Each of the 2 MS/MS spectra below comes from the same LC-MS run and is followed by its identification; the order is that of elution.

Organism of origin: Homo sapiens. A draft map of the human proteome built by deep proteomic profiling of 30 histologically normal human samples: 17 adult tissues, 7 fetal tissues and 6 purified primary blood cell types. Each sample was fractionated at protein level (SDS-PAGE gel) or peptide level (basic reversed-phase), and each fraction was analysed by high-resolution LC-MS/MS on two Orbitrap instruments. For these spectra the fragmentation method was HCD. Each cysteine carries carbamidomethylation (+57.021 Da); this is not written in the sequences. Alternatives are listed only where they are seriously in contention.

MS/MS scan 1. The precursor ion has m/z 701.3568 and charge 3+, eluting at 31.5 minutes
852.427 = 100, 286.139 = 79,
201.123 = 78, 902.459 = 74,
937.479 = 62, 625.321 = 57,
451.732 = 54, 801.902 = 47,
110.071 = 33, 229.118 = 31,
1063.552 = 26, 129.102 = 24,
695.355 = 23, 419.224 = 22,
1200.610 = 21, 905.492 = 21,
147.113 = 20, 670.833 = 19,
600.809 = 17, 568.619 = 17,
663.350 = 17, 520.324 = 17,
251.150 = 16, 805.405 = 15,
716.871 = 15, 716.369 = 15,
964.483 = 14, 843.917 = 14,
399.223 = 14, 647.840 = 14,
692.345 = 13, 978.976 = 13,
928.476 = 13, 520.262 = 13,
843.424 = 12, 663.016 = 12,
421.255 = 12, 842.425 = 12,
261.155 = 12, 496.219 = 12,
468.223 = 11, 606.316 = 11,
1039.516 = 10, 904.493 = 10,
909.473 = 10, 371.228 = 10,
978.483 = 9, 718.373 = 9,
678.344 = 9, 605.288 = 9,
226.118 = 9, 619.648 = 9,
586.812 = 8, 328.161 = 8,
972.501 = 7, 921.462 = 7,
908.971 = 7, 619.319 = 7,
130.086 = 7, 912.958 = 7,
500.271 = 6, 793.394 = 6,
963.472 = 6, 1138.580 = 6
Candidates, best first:
1. DLGLTGNHGVVHPSLADSANK (prob. 0.99)
Error: -3.2 ppm; Protein: Complex I assembly factor ACAD9, mitochondrial (ACAD9, Q9H845); Protein's organism: Homo sapiens; Residues whose order the peaks leave open: G6-N7, G9-V10, A16-D17, S18-A19
Peaks accounted for: {"147.113": "y1", "261.155": "y2", "419.224": "y4", "605.288": "y6", "718.373": "y7", "805.405": "y8", "902.459": "y9", "451.732": "y9(2+)", "1039.516": "y10", "520.262": "y10(2+)", "1138.580": "y11", "647.840": "y13(2+)", "716.369": "y14(2+)", "801.902": "y16(2+)", "852.427": "y17(2+)", "908.971": "y18(2+)", "606.316": "y18(3+)", "937.479": "y19(2+)", "625.321": "y19(3+)", "663.016": "y20(3+)", "229.118": "b2", "286.139": "b3", "399.223": "b4", "500.271": "b5", "964.483": "b10", "1063.552": "b11", "1200.610": "b12", "600.809": "b12(2+)", "842.425": "b17(2+)", "921.462": "b19(2+)", "978.483": "b20(2+)", "129.102": "y1-H2O", "130.086": "y1-NH3", "793.394": "y16-NH3(2+)", "843.424": "y17-H2O(2+)", "843.917": "y17-NH3(2+)", "928.476": "y19-H2O(2+)", "201.123": "a2", "371.228": "a4", "695.355": "p-H2O(3+)", "110.071": "imm H", "663.350": "y20(3+)+i", "716.871": "y14(2+)+i", "909.473": "y18(2+)+i"}

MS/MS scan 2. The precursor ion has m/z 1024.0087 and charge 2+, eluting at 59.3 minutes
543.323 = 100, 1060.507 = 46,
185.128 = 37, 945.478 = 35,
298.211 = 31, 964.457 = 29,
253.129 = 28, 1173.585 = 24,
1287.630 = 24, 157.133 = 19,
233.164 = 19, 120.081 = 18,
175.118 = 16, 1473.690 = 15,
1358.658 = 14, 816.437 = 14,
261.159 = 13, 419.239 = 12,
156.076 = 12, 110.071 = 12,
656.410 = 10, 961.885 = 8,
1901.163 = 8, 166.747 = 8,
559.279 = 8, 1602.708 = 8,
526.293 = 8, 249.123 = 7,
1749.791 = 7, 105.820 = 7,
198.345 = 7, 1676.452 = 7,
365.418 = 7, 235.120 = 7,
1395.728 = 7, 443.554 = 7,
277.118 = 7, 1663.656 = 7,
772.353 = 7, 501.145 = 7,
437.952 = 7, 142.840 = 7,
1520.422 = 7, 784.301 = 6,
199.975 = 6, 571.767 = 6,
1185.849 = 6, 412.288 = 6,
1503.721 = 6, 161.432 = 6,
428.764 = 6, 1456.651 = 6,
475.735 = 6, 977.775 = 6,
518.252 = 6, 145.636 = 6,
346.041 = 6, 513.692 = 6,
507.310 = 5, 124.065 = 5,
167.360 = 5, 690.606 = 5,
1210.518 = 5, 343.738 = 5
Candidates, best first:
1. AIIFEDANLDECIPATVR (prob. 0.99)
Error: -3.1 ppm; Protein: 2-aminomuconic semialdehyde dehydrogenase (ALDH8A1, Q9H2A2); Protein's organism: Homo sapiens; Residues whose order the peaks leave open: A1-I2, F4-E5, P14-V17
Peaks accounted for: {"175.118": "y1", "543.323": "y5", "656.410": "y6", "816.437": "y7", "945.478": "y8", "1060.507": "y9", "1173.585": "y10", "1287.630": "y11", "1358.658": "y12", "1473.690": "y13", "1749.791": "y15", "185.128": "b2", "298.211": "b3", "526.293": "y5-NH3", "157.133": "a2", "233.164": "internal-IF-CO", "249.123": "internal-FE-CO", "261.159": "internal-IF", "277.118": "internal-FE", "120.081": "imm F"}